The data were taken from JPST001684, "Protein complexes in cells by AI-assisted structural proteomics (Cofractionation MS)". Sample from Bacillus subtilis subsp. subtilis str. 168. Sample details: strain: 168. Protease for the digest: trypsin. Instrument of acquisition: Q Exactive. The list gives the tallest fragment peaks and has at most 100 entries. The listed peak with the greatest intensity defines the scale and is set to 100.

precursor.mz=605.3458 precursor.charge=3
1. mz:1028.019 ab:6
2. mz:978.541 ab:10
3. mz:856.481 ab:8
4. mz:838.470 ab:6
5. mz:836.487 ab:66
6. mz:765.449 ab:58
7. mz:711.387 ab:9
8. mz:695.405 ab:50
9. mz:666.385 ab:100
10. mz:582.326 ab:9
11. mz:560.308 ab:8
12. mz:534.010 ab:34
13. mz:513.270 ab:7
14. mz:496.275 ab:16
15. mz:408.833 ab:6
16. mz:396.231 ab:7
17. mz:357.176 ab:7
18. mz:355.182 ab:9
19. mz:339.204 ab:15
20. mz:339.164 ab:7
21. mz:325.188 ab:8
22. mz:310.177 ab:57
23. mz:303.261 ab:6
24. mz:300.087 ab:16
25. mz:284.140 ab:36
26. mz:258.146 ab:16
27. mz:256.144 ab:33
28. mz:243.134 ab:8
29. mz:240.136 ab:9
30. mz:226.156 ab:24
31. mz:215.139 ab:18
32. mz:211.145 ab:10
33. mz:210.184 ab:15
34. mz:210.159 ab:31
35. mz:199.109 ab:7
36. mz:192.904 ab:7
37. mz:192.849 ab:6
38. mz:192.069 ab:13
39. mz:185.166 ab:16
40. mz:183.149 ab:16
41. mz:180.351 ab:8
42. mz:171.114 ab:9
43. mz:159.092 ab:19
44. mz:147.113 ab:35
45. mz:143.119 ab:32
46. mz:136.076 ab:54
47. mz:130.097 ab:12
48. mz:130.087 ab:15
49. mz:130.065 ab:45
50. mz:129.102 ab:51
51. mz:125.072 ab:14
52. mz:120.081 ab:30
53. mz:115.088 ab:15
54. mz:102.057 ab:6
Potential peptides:
  LPKPTGTPWAVGLSVYK	near certain, 99%
Modifications: none
Molecular formula: C87H136N20O22
Monoisotopic mass: 1813.0138 Da
Precursor mass error: +1.0 ppm
Share of listed intensity explained: 68%
Bond coverage: 8 of 16
Protein match: Cell wall-binding protein YqgA (yqgA, P54484)
Protein's organism: Bacillus subtilis
Observed mass: 1813.016 Da
Order not fixed by the main ion series: L1-P2, K3-T7, P8-W9, G12-L13, S14-V15
Explained peaks: 147.113 (y1), 310.177 (y2), 496.275 (y4), 666.385 (y6), 765.449 (y7), 836.487 (y8), 560.308 (y10++), 211.145 (b2), 695.405 (b7), 978.541 (b9), 129.102 (y1-H2O), 130.087 (y1-NH3), 325.188 (y6-NH3++), 339.204 (b7-H2O++), 183.149 (a2), 143.119 (internal AV-CO), 171.114 (internal AV), 199.109 (internal PT), 226.156 (internal PK), 240.136 (internal GLS-H2O), 256.144 (internal PW-CO), 258.146 (internal GLS), 284.140 (internal PW), 357.176 (internal PTGT), 582.326 (internal PKPTGT), 136.076 (immonium Y), 159.092 (immonium W)